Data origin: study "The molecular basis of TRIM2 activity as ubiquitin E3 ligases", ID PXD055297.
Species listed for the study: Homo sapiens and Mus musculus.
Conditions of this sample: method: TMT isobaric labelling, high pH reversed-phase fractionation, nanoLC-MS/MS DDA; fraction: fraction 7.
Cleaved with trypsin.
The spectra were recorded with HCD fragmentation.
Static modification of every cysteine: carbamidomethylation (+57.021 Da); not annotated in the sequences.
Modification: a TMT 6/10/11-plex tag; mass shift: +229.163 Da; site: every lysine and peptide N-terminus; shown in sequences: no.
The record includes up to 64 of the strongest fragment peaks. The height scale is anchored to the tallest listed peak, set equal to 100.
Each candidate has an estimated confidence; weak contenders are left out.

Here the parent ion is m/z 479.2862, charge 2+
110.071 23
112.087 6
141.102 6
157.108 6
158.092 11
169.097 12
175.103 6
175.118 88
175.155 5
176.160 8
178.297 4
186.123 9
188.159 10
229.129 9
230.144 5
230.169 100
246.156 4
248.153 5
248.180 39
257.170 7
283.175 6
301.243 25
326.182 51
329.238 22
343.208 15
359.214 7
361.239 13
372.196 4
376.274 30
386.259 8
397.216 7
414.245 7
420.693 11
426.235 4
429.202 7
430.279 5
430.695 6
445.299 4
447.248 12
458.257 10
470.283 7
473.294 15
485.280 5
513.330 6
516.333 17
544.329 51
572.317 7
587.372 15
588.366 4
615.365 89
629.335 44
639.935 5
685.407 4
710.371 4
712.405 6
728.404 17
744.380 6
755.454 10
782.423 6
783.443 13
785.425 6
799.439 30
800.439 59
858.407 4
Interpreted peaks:
175.118 → y1
246.156 → y2
343.208 → y3
414.245 → y4
485.280 → y5
572.317 → y6
629.335 → y7
329.238 → b1
386.259 → b2
473.294 → b3
544.329 → b4
615.365 → b5
157.108 → y1-H2O
158.092 → y1-NH3
229.129 → y2-NH3
326.182 → y3-NH3
397.216 → y4-NH3
301.243 → a1
445.299 → a3
516.333 → a4
587.372 → a5
470.283 → prec-H2O++
141.102 → internal-AP-CO
169.097 → internal-AP
112.087 → immonium R-NH3
230.169 → tag ion
Call: VGSAAPAR [confident]
Mods: only the fixed ones
Precursor mass error: -2.9 ppm
Explained intensity: 60%
Bond coverage: 7 of 7
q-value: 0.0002
Protein match: Family with sequence similarity 8, member A1 (Fam8a1, Q3URQ4)
Protein positions: 207-214
Taxon: Mus musculus
Order not shown by the fragments: none